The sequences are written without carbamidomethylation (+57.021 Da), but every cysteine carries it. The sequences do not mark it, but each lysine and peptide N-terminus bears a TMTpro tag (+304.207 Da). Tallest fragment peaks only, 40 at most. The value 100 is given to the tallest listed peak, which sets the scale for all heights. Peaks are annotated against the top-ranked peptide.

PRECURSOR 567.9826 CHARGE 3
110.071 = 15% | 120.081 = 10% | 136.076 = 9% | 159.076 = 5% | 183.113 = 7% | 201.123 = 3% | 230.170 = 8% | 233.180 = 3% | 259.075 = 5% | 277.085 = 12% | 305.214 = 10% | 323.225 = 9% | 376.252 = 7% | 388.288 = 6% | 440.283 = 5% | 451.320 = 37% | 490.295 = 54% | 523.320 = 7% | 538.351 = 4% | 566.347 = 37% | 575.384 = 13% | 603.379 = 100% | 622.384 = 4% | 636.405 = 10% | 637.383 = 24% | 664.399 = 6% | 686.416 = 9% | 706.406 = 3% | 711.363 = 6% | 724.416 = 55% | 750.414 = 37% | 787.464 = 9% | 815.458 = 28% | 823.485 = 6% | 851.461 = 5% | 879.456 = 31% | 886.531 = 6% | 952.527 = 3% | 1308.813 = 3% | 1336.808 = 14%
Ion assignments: y1 = 451.32, y2 = 566.35, y3 = 637.38, y4 = 724.42, y5 = 823.49, y6 = 952.53, b1 = 376.25, b2 = 490.30, b3 = 603.38, b4 = 750.41, b5 = 879.46, y4-H2O = 706.41, b4-CH4SO = 686.42, b5-CH4SO = 815.46, a3 = 575.38, a5 = 851.46, int(SA) = 159.08, int(M[+15.9949]E-H2O) = 259.08, int(M[+15.9949]E) = 277.09, intact tag = 305.21
Top hit: ANLM[+15.9949]EVSADK 0.99
Modifications: oxidation on M4
Calculated mass: 1700.9264 Da
Explained intensity: 77%
Bond coverage: 9 of 9
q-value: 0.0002
Source protein: Lupus La protein homolog (Ssb, P38656)
Organism: Rattus norvegicus
Order taken from the database: none

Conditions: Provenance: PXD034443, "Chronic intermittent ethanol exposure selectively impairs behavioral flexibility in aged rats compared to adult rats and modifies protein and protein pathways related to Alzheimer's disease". Sample origin: Rattus norvegicus. Recorded for this sample: material: hippocampus; time: young adult (8 weeks old at start); tmt mix: ethanol gavage and water gavage rats; fraction: 22. The protease here was trypsin. Mass spectrometer used: Q Exactive HF.